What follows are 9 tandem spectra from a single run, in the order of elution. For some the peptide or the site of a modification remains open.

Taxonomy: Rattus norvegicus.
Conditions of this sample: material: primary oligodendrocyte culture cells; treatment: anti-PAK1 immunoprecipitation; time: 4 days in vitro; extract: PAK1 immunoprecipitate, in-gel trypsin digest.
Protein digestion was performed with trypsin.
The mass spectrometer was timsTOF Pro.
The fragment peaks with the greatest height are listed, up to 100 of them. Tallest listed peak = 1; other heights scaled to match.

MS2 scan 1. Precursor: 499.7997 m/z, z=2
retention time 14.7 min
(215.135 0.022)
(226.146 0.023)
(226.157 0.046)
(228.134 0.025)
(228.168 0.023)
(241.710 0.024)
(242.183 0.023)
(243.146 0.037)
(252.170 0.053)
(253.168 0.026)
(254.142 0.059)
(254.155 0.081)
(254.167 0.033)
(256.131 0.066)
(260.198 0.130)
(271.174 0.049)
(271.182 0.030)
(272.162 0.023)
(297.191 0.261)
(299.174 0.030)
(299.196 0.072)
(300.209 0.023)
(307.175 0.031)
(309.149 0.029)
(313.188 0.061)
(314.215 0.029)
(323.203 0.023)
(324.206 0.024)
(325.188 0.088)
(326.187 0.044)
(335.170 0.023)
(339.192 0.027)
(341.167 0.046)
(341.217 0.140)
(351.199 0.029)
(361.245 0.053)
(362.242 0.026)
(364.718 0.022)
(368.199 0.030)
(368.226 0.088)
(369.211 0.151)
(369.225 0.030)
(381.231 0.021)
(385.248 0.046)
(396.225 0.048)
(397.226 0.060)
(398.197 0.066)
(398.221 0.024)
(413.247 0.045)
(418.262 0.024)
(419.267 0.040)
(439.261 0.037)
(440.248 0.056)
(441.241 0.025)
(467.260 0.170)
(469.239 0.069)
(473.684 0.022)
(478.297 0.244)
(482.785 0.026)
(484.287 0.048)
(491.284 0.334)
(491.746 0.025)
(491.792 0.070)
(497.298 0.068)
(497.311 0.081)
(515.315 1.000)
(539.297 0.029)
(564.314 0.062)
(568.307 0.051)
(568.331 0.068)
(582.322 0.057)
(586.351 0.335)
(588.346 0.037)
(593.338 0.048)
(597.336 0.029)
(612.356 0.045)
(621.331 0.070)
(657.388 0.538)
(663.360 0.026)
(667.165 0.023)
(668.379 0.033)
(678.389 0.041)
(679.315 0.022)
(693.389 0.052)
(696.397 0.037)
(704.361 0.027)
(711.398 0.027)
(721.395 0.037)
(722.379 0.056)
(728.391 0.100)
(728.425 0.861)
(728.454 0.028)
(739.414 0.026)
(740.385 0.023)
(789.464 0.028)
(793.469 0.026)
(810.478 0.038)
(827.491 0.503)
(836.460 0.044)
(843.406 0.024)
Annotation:
* 260.20 = y2
* 361.25 = y3
* 418.26 = y4
* 515.32 = y5
* 586.35 = y6
* 657.39 = y7
* 728.43 = y8
* 364.72 = y8++
* 827.49 = y9
* 271.17 = b2
* 413.25 = b4
* 484.29 = b5
* 739.41 = b8
* 242.18 = y2-H2O
* 497.31 = y5-H2O
* 568.33 = y6-H2O
* 711.40 = y8-NH3
* 810.48 = y9-NH3
* 253.17 = b2-H2O
* 324.21 = b3-H2O
* 325.19 = b3-NH3
* 396.23 = b4-NH3
* 467.26 = b5-NH3
* 564.31 = b6-NH3
* 621.33 = b7-NH3
* 721.40 = b8-H2O
* 722.38 = b8-NH3
* 314.22 = a3
* 491.28 = parent-NH3++
* 369.21 = internal-PGTL
First choice: (+43.01)-KVAAAPGTLK
ID confidence: 0.90
Share of listed intensity explained: 60% | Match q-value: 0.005

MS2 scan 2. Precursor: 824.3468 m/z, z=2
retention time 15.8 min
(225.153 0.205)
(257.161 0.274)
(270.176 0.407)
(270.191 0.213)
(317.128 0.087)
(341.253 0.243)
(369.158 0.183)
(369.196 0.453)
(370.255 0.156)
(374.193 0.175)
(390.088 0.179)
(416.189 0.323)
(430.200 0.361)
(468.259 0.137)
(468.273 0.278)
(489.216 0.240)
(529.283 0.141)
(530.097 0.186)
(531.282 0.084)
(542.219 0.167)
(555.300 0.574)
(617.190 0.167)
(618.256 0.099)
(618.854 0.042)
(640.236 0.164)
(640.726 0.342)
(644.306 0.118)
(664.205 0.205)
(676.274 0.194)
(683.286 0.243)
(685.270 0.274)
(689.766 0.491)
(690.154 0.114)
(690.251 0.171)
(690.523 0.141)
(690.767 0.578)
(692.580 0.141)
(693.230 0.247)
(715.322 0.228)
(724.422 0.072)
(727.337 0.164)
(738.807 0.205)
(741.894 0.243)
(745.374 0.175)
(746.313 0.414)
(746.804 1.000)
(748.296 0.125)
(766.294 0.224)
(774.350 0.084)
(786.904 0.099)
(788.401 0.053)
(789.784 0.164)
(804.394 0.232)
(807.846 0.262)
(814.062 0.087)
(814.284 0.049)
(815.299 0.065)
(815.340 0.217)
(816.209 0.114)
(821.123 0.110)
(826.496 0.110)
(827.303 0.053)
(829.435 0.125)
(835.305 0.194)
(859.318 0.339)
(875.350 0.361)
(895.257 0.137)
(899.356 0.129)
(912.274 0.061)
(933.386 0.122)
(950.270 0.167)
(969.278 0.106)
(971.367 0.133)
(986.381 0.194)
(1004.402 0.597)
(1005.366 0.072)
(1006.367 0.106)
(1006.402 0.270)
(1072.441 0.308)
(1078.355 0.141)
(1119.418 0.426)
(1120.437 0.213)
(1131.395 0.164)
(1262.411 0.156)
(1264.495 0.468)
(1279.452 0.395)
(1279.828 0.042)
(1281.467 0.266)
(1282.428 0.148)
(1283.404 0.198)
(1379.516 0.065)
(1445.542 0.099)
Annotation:
* 369.20 = y2
* 468.27 = y3
* 555.30 = y4
* 715.32 = y5
* 875.35 = y6
* 1004.40 = y7
* 1119.42 = y8
* 1279.45 = y9
* 640.24 = y9++
* 689.77 = y10++
* 746.31 = y11++
* 270.18 = b3
* 529.28 = b5
* 644.31 = b6
* 933.39 = b8
* 986.38 = y7-H2O
* 1262.41 = y9-NH3
* 815.34 = parent-H2O++
First choice: GVLVC(+57.02)DEC(+57.02)C(+57.02)SVH(+57.02)R
ID confidence: 0.75

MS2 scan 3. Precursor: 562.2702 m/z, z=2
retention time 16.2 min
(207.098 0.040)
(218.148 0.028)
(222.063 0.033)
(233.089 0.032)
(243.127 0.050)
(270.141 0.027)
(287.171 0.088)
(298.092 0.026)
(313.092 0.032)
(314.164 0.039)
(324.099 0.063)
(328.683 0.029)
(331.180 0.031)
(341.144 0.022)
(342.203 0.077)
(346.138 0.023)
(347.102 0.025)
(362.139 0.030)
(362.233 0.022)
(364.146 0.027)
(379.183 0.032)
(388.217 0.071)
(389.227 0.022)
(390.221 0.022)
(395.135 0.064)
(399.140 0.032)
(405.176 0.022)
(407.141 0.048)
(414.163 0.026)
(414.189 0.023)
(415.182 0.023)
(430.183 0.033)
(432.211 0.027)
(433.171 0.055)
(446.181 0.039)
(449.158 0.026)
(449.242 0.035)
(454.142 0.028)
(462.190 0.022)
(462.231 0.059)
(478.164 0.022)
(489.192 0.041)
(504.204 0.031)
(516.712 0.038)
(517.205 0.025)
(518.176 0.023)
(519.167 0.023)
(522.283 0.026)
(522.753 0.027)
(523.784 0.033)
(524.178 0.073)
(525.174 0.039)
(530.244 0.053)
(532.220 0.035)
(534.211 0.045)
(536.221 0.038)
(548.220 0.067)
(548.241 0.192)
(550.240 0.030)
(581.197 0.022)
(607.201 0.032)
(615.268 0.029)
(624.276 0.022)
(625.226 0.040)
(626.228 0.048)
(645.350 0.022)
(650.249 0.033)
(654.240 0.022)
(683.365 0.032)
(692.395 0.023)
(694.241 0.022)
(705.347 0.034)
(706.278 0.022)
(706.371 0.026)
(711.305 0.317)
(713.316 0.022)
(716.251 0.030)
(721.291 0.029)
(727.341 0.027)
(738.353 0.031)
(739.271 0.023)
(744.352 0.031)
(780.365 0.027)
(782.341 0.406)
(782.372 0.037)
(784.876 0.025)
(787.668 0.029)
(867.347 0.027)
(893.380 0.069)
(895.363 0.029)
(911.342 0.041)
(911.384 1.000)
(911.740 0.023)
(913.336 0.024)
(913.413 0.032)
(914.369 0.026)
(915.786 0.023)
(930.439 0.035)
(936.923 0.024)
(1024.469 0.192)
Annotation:
* 218.15 = y2
* 287.17 = y3
* 388.22 = y4
* 548.24 = y5
* 711.31 = y6
* 782.34 = y7
* 911.38 = y8
* 1024.47 = y9
* 342.20 = b3
* 270.14 = y3-NH3
* 530.24 = y5-H2O
* 893.38 = y8-H2O
* 324.10 = internal-YC(+57.02)
* 346.14 = internal-EAY-H2O
* 364.15 = internal-EAY
* 395.14 = internal-AYC(+57.02)
* 524.18 = internal-EAYC(+57.02)
First choice: VIEAYC(+57.02)TS(-18.01)AK
ID confidence: 0.85
Share of listed intensity explained: 52% | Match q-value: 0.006

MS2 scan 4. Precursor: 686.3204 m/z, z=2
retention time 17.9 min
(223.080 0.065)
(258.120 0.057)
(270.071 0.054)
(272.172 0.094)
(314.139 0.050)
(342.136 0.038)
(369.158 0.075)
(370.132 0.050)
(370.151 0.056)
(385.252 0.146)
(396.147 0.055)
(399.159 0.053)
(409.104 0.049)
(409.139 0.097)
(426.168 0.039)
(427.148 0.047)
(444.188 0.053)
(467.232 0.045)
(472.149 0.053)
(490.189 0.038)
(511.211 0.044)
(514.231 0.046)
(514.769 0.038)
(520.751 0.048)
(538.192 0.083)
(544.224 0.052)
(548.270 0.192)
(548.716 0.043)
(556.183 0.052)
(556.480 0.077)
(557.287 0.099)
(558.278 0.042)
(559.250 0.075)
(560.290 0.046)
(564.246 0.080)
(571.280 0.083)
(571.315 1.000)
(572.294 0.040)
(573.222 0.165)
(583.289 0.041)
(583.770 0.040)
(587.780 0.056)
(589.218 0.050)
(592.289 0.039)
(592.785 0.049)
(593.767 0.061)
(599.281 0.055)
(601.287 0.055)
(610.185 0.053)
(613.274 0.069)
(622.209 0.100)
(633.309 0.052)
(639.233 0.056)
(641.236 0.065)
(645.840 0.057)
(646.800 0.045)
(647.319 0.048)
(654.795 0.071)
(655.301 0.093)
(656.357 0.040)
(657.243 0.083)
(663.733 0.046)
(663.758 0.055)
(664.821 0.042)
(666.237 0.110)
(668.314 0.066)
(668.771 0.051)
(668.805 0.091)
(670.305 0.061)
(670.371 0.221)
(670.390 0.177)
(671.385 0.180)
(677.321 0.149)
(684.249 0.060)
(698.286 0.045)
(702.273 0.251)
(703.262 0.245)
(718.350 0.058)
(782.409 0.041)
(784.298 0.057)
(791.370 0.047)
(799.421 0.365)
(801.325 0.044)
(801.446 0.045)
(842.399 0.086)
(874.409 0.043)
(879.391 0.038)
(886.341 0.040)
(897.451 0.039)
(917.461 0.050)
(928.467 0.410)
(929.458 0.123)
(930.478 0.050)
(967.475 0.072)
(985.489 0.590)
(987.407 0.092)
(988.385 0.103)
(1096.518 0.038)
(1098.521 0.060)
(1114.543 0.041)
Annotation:
* 272.17 = y2
* 385.25 = y3
* 571.32 = y5
* 670.39 = y6
* 799.42 = y7
* 928.47 = y8
* 985.49 = y9
* 557.29 = y10++
* 444.19 = b5
* 573.22 = b6
* 702.27 = b7
* 801.33 = b8
* 987.41 = b10
* 782.41 = y7-NH3
* 967.48 = y9-H2O
* 1096.52 = y10-NH3
* 548.27 = y10-H2O++
* 592.29 = y11-NH3++
* 369.16 = b4-H2O
* 370.13 = b4-NH3
* 426.17 = b5-H2O
* 427.15 = b5-NH3
* 684.25 = b7-H2O
* 784.30 = b8-NH3
* 677.32 = parent-H2O++
* 592.79 = y11-NH3++ isotope
First choice: (+57.02)-GGSQGEEVGELPR
ID confidence: 0.55

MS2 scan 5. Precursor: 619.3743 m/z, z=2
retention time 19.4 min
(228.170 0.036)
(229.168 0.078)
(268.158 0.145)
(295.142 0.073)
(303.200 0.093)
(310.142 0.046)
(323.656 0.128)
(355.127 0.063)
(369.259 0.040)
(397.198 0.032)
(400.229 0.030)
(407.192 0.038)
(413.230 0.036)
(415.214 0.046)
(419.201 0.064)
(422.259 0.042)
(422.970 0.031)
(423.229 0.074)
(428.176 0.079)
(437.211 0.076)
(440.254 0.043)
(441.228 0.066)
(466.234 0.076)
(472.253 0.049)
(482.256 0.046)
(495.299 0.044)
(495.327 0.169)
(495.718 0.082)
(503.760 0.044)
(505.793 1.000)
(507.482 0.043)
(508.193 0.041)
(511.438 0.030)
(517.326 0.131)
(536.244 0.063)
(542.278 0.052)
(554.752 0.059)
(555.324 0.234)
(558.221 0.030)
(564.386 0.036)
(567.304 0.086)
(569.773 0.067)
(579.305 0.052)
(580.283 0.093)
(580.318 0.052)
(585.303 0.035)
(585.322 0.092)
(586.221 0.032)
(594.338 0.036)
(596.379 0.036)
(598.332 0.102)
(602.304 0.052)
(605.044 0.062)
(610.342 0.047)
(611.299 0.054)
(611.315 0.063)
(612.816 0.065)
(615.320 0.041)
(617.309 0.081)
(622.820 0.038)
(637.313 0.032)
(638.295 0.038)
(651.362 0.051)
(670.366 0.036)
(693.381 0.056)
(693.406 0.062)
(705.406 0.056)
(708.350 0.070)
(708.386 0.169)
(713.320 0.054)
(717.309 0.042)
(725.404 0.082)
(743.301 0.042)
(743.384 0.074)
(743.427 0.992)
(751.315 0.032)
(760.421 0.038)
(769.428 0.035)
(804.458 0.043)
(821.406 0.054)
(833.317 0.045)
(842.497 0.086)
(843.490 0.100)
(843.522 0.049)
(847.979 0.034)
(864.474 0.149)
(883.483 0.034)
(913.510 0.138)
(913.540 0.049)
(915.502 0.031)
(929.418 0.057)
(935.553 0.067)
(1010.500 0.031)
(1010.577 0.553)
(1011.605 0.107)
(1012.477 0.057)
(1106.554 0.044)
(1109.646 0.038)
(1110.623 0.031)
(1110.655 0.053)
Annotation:
* 303.20 = y2
* 517.33 = y4
* 743.43 = y6
* 842.50 = y7
* 913.54 = y8
* 1010.58 = y9
* 505.79 = y9++
* 1109.65 = y10
* 555.32 = y10++
* 228.17 = b2
* 495.33 = b5
* 935.55 = b9
* 725.40 = y6-H2O
* 413.23 = y7-NH3++
* 804.46 = b8-H2O
First choice: KVPAVPETLK(+27.99)K
ID confidence: 0.60
Competing matches: KVPAVPETLKK(+27.99) 0.25
These differ only in where the modification sits.

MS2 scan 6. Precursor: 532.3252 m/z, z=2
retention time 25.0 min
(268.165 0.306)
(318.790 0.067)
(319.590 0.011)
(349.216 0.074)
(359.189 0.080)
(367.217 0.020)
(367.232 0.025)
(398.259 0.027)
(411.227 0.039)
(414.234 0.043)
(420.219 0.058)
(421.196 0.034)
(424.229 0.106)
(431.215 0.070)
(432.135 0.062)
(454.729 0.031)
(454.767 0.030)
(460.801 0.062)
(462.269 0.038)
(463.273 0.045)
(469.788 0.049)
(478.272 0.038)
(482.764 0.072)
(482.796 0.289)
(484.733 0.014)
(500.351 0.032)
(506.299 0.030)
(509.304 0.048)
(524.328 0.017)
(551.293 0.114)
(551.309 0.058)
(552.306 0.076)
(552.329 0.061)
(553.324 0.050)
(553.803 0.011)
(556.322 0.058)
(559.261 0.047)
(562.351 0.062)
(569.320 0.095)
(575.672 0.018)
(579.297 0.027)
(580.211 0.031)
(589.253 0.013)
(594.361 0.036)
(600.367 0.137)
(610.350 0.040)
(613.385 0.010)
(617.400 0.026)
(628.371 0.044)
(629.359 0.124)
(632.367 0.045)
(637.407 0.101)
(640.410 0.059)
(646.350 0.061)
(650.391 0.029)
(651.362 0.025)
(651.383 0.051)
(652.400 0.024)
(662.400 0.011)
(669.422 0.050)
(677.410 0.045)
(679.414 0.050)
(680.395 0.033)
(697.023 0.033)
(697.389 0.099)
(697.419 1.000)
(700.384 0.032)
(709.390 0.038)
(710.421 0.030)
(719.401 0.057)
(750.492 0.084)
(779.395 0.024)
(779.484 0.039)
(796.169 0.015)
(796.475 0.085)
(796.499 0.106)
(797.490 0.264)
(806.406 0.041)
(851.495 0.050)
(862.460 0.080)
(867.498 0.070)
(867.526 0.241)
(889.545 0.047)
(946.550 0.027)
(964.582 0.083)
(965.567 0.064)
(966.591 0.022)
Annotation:
* 600.37 = y5
* 697.42 = y6
* 349.22 = y6++
* 796.50 = y7
* 867.53 = y8
* 964.58 = y9
* 482.80 = y9++
* 268.17 = b3
* 367.23 = b4
* 679.41 = y6-H2O
* 680.40 = y6-NH3
First choice: VPAVPE(-18.01)TLKK
ID confidence: 0.50
Competing matches: VPAVPET(-18.01)LKK 0.30
These differ only in where the modification sits.

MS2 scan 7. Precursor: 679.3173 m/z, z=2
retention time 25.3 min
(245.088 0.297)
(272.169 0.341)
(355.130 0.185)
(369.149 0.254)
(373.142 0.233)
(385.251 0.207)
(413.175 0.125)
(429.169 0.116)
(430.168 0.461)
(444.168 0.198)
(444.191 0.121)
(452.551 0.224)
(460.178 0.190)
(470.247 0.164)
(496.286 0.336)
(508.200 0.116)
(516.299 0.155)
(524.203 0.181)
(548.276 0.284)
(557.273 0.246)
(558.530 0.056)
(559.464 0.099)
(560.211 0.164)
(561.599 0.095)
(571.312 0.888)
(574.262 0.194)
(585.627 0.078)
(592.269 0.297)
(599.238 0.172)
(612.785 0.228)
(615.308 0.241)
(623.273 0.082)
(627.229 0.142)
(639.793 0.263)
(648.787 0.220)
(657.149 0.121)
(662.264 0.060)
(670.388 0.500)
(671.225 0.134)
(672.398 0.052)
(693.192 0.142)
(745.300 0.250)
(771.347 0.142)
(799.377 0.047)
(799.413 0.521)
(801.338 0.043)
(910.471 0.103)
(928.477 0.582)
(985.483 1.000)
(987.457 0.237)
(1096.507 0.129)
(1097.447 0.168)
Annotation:
* 272.17 = y2
* 385.25 = y3
* 571.31 = y5
* 670.39 = y6
* 799.41 = y7
* 928.48 = y8
* 985.48 = y9
* 557.27 = y10++
* 245.09 = b3
* 373.14 = b4
* 430.17 = b5
* 496.29 = y4-H2O
* 910.47 = y8-H2O
* 1096.51 = y10-NH3
* 548.28 = y10-H2O++
* 592.27 = y11-NH3++
* 355.13 = b4-H2O
* 671.23 = b7-NH3
* 444.17 = internal-QGEE
First choice: (+43.01)-GGSQGEEVGELPR
ID confidence: 0.90
Share of listed intensity explained: 58% | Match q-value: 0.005

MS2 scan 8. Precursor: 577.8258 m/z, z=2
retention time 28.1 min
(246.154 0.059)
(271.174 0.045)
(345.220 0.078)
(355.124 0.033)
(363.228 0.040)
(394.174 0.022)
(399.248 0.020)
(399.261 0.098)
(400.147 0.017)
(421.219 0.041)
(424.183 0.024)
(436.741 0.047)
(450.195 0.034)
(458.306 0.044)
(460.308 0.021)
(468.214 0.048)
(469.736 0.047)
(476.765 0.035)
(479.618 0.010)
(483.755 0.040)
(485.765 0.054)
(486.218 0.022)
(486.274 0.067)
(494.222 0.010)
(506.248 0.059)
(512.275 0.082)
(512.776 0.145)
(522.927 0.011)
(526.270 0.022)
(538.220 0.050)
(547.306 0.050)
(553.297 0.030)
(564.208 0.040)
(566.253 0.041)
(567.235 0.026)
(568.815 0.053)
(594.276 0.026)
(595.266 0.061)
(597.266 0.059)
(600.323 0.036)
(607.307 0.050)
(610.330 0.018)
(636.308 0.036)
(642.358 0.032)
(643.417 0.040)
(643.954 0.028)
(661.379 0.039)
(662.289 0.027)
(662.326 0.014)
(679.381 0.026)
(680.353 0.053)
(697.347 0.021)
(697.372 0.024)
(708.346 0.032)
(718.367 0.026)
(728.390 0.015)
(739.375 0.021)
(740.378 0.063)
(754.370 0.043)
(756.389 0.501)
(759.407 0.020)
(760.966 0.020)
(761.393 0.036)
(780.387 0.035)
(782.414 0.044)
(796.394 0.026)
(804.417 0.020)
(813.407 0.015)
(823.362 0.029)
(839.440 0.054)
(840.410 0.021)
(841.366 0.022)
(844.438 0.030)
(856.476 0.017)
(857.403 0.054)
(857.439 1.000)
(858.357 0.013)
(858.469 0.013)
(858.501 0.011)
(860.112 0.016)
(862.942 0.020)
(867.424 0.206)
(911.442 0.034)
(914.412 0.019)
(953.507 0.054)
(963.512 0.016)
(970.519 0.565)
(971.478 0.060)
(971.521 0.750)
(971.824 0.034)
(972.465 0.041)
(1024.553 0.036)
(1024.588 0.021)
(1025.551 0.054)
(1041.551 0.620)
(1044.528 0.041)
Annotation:
* 246.15 = y2
* 345.22 = y3
* 458.31 = y4
* 756.39 = y7
* 857.44 = y8
* 970.52 = y9
* 485.77 = y9++
* 1041.55 = y10
* 399.26 = b4
* 697.35 = b7
* 642.36 = y6-NH3
* 739.38 = y7-NH3
* 839.44 = y8-H2O
* 840.41 = y8-NH3
* 953.51 = y9-NH3
* 476.77 = y9-H2O++
* 1024.55 = y10-NH3
* 512.28 = y10-H2O++
* 512.78 = y10-NH3++
* 963.51 = b10-NH3
* 568.82 = parent-H2O++
First choice: IALTD(-18.01)NSLVAR
ID confidence: 0.80
Competing matches: IALTDNS(-18.01)LVAR 0.10
These differ only in where the modification sits.

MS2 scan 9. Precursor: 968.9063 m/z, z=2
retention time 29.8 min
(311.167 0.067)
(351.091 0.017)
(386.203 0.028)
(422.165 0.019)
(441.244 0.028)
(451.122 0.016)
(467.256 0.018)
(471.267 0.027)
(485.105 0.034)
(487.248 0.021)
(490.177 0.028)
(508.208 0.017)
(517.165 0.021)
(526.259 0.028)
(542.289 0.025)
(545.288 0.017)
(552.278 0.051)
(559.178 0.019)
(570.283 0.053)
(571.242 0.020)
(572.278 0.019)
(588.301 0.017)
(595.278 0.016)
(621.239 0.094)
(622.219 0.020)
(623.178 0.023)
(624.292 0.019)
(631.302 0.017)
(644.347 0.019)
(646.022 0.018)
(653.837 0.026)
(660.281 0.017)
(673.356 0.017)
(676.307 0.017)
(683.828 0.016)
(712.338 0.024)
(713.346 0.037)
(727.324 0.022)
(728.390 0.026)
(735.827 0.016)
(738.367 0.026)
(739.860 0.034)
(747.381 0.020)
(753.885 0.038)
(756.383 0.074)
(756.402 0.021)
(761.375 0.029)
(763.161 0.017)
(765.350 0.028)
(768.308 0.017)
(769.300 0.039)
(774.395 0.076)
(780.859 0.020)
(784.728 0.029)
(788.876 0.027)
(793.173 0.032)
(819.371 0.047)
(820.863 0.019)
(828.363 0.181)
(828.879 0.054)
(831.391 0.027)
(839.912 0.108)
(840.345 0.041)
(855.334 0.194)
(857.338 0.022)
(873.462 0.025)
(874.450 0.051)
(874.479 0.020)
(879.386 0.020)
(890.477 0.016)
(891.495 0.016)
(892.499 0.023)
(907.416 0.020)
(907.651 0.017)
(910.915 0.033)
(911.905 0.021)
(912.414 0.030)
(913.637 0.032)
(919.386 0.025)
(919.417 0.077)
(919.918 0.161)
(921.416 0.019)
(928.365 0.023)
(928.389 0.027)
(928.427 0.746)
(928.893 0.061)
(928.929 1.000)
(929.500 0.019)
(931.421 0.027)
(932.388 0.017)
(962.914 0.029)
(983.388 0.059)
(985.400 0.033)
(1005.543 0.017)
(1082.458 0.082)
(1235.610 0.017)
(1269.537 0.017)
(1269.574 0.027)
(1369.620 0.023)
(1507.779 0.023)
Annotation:
* 351.09 = y3
* 621.24 = y5
* 768.31 = y6
* 855.33 = y7
* 983.39 = y8
* 1082.46 = y9
* 386.20 = b4
* 487.25 = b5
* 588.30 = b6
* 879.39 = b16++
* 490.18 = y4-NH3
* 676.31 = y12-H3PO4++
* 819.37 = y15-H3PO4++
* 311.17 = b3-H2O
* 570.28 = b6-H2O
* 756.38 = b8-H3PO4
* 919.42 = parent-H3PO4++
* 919.92 = parent-H3PO4++ isotope
First choice: VTQGTTS(+79.97)VVQSFNRGDC(+57.02) picked at isotope +1
ID confidence: 0.60
Competing matches: VTQGTT(+79.97)SVVQSFNRGDC(+57.02) picked at isotope +1 0.35
These differ only in where the modification sits.